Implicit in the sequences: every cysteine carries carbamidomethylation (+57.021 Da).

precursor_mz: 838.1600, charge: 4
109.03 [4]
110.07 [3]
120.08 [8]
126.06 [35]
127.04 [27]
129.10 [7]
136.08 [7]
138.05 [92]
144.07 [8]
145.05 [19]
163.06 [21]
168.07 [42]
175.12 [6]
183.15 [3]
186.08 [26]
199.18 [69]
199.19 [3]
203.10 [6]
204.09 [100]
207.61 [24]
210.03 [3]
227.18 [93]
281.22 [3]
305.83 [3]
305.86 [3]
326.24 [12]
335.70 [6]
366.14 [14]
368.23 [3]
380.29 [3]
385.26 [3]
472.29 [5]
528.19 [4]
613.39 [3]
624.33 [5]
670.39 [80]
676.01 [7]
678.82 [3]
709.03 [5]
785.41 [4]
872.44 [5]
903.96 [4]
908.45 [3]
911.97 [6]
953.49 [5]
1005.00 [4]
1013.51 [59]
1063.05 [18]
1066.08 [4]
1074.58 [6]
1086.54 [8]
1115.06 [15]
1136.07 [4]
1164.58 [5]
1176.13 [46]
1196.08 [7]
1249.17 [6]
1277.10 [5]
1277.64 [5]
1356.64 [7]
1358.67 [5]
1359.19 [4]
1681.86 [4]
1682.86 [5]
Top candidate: IIVPLNNREN[Glycan:HexNAc2Hex4Fuc1]ISDPTSPLR isolated at M+1, high, 90%
Mods: an N-glycan of composition HexNAc2Hex4Fuc1 on N10; Elemental formula: C139H234N30O64; Share of listed intensity explained: 63%; Source protein: Immunoglobulin J chain (JCHAIN, P01591); Measured neutral mass: 3348.611 Da (M+1 peak); Residues the ladder does not order: P4-I11, P14-T15, P17-L18
Ions assigned: [(138.05, "HexNAc fragment"), (144.07, "HexNAc fragment"), (168.07, "HexNAc-2H2O"), (175.12, "y1"), (186.08, "HexNAc-H2O"), (199.18, "a2"), (204.09, "HexNAc"), (227.18, "b2"), (326.24, "b3"), (335.70, "y6++"), (366.14, "HexHexNAc"), (368.23, "y3-NH3"), (385.26, "y3"), (472.29, "y4"), (528.19, "Hex2HexNAc"), (670.39, "y6"), (785.41, "y7"), (872.44, "y8"), (911.97, "y16++"), (1074.58, "Y0++"), (1176.13, "Y1++"), (1249.17, "Y1+Fuc++")]

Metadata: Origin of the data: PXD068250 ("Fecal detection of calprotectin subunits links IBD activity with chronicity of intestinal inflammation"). Source organism: Homo sapiens. enzyme=trypsin. Instrument: Orbitrap Eclipse, HCD.